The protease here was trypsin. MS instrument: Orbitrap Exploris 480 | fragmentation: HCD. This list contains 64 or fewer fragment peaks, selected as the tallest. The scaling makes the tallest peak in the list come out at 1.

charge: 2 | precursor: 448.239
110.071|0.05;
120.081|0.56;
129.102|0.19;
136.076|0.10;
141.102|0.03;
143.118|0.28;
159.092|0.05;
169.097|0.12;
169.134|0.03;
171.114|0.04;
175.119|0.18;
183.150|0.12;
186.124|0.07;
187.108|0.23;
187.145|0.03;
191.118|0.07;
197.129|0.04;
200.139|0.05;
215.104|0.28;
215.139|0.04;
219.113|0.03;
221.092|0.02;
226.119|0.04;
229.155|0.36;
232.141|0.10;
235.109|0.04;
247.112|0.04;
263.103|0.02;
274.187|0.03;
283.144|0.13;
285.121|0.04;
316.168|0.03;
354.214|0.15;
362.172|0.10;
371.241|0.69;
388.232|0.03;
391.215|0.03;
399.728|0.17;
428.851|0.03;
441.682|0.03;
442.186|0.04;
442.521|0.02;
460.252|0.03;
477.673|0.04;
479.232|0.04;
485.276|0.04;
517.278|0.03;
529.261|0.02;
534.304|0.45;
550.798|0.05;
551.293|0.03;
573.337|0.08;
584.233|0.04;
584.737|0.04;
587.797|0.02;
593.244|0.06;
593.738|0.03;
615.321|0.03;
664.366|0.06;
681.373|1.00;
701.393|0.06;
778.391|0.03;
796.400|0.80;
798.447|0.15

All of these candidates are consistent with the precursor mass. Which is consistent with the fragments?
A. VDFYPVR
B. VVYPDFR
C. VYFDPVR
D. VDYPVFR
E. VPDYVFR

A, that is, VDFYPVR. Matches among the b and y ions: 8 for A, 2 for B, 4 for C, 4 for D and 3 for E.

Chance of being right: 99%
Identified fragments: y5 = 681.37, y6 = 796.40, y3 = 371.24, imm(F) = 120.08, y4 = 534.30, b2 = 215.10, a2 = 187.11, y1 = 175.12, y3-NH3 = 354.21, imm(Y) = 136.08, b3 = 362.17, int(DF-CO) = 235.11, int(PV) = 197.13, y4-NH3 = 517.28, y6-H2O = 778.39, y2 = 274.19, int(PV-CO) = 169.13, int(DF) = 263.10